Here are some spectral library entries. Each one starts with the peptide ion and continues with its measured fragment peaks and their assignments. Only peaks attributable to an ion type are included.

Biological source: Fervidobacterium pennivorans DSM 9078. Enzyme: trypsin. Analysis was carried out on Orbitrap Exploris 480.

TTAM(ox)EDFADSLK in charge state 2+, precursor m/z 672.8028
120.081 17 Imm-F
129.102 32 y1-H2O
130.087 71 y1-NH3
145.097 14 int(TA-CO)
147.113 35 y1
155.082 13 int(TA-H2O)
173.092 14 int(TA)
175.105 60 a2
185.092 77 b2-H2O
203.102 44 b2
219.079 26 int(AM(ox))
256.129 51 b3-H2O
274.142 14 b3
347.230 32 y3
462.256 18 y4
504.239 14 y9-CH4SO^2+
533.292 30 y5
536.232 17 y9^2+
640.805 12 p-CH4SO^2+
680.363 30 y6
795.392 54 y7
906.426 19 y8-H2O
924.430 100 y8
1007.470 38 y9-CH4SO
1071.453 37 y9
1078.506 58 y10-CH4SO
1142.505 46 y10
Estimated confidence: confident

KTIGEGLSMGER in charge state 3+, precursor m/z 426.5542
158.092 18 y1-NH3
175.118 69 y1
361.182 99 y3
492.220 47 y4
529.298 12 b5
568.306 14 b6-H2O
579.253 100 y5
586.317 42 b6
699.400 12 b7
Estimated confidence: confident

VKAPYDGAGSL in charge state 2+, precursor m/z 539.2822
132.102 100 y1
136.076 36 Imm-Y
201.123 14 y2-H2O
219.134 42 y2
228.170 38 b2
258.145 11 y3-H2O
299.208 15 b3
301.113 11 int(DGAG)
504.208 11 int(PYDGA)
530.267 22 p-H2O^2+
761.347 13 y8-H2O
779.352 24 y8
802.403 12 b8
850.398 15 y9
Estimated confidence: confident